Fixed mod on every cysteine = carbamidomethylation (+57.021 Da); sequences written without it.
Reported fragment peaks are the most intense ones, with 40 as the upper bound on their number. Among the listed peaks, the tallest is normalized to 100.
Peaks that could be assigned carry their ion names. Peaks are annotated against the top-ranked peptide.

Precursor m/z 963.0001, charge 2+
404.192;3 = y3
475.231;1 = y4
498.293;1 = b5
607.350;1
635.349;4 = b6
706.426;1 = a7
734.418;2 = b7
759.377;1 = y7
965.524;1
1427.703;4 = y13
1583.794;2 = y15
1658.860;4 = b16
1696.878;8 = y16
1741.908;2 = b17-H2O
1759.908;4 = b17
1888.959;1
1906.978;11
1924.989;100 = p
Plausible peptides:
1. IDLGVHVDGFIANVAHTF (prob. 99%)
PTMs: none; Formula: C89H133N23O25; Calculated monoisotopic mass: 1923.9843 Da; Error: +0.7 ppm; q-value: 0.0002; Protein: Proliferation-associated protein 2G4 (Pa2g4, P50580); Protein positions: 108-125; Organism: Mus musculus; Specificity: one end was not made by the enzyme; Order taken from the database: I1-D2, G4-V5, D8-I11, A12-V14

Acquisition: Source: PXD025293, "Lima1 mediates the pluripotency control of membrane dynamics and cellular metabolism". Sample species: Mus musculus. The sample: treatment: proximity-dependent biotinylation of Lima1 interactors; extract: anti-biotin antibody enrichment of biotinylated peptides. Protein digestion was performed with trypsin. The measurements were made on timsTOF Pro. Fragment peaks have been charge-reduced to 1+ wherever their charge could be determined.